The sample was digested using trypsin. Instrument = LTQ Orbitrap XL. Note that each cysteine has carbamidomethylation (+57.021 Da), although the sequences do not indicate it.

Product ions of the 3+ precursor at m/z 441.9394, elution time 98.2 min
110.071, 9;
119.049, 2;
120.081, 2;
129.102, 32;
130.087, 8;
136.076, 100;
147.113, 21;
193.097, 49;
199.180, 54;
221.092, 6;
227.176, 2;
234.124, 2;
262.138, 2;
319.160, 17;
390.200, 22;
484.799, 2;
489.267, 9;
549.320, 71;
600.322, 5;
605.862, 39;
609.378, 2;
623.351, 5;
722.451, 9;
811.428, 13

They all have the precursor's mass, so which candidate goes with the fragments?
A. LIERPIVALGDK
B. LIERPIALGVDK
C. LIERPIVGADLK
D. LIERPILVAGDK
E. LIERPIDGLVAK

Final answer: D, LIERPILVAGDK.

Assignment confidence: 0.99
Identified fragments:
147.113 y1
262.138 y2
319.160 y3
390.200 y4
489.267 y5
484.799 y9^2
549.320 y10^2
605.862 y11^2
227.176 b2
609.378 b5
722.451 b6
129.102 y1-H2O
130.087 y1-NH3
199.180 a2